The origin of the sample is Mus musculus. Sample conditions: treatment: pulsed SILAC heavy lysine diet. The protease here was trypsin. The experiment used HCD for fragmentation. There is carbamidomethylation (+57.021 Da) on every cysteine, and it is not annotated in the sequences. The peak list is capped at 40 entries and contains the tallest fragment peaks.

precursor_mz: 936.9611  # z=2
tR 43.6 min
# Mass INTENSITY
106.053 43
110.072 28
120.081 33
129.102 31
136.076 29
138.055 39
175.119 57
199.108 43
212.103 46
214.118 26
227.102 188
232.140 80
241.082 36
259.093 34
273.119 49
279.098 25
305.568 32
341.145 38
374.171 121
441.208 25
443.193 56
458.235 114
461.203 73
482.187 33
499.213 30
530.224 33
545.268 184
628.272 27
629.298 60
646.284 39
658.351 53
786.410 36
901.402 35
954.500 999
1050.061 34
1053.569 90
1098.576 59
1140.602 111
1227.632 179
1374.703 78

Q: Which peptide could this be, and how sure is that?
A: ASNPEFSSVPAQISPEGR
Reliability: 99%

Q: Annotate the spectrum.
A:
ion	m/z
imm(F)	120.081
y1	175.119
internal PE-CO	199.108
internal NP	212.103
internal PE	227.102
y2	232.140
b3	273.119
internal NPE	341.145
internal PEF	374.171
y4-NH3	441.208
y4	458.235
internal PEFS	461.203
b5-NH3	482.187
b5	499.213
y5	545.268
b6-H2O	628.272
b6	646.284
y6	658.351
y7	786.410
b9-H2O	901.402
y9	954.500
y10	1053.569
y11	1140.602
y12	1227.632
y13	1374.703

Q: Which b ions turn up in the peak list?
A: b3, b5 and b6.

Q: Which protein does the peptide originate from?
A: Talin-1 (Tln1, P26039), residues 1576 to 1593.